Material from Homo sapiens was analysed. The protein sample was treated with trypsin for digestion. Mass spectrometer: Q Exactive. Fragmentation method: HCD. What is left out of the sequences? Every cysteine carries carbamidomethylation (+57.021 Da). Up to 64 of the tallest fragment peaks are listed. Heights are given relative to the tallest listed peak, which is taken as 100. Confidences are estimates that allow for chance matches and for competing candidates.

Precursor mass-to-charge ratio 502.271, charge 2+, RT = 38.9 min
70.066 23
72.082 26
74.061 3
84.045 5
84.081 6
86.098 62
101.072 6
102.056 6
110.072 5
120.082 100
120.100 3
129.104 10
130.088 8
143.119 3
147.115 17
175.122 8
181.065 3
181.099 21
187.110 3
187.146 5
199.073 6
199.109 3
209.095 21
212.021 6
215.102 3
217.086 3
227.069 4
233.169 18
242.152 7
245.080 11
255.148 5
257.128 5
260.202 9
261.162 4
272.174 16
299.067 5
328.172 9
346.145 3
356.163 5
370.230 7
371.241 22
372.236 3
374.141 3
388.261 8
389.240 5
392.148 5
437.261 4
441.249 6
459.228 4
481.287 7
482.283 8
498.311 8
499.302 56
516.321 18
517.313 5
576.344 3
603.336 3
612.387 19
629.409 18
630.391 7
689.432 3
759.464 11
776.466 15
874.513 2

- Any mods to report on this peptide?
  Negative.

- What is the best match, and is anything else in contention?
  EDFIQVPR
Match probability: 99%
Other possibilities: n/a

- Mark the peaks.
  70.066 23 immonium P
72.082 26 immonium V
74.061 3 unknown
84.045 5 immonium E-H2O
84.081 6 unknown
86.098 62 immonium L/I
101.072 6 immonium Q
102.056 6 a1
110.072 5 unknown
120.082 100 immonium F
120.100 3 unknown
129.104 10 unknown
130.088 8 unknown
143.119 3 unknown
147.115 17 unknown
175.122 8 y1
181.065 3 unknown
181.099 21 unknown
187.110 3 unknown
187.146 5 unknown
199.073 6 unknown
199.109 3 unknown
209.095 21 unknown
212.021 6 unknown
215.102 3 unknown
217.086 3 a2
227.069 4 b2-H2O
233.169 18 int(FI-CO)
242.152 7 int(IQ)
245.080 11 b2
255.148 5 y2-NH3
257.128 5 unknown
260.202 9 unknown
261.162 4 int(FI)
272.174 16 y2
299.067 5 unknown
328.172 9 unknown
346.145 3 unknown
356.163 5 unknown
370.230 7 unknown
371.241 22 y3
372.236 3 unknown
374.141 3 b3-H2O
388.261 8 unknown
389.240 5 unknown
392.148 5 b3
437.261 4 unknown
441.249 6 unknown
459.228 4 unknown
481.287 7 unknown
482.283 8 y4-NH3
498.311 8 unknown
499.302 56 y4
516.321 18 unknown
517.313 5 unknown
576.344 3 unknown
603.336 3 unknown
612.387 19 y5
629.409 18 unknown
630.391 7 unknown
689.432 3 unknown
759.464 11 y6
776.466 15 unknown
874.513 2 unknown

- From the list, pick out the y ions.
  y1, y2, y3, y4, y5 and y6.

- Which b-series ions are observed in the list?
  b2 and b3.

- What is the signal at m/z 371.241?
  Ion y3 is the peak at m/z 371.241: the last 3 residues (VPR), charge 1+.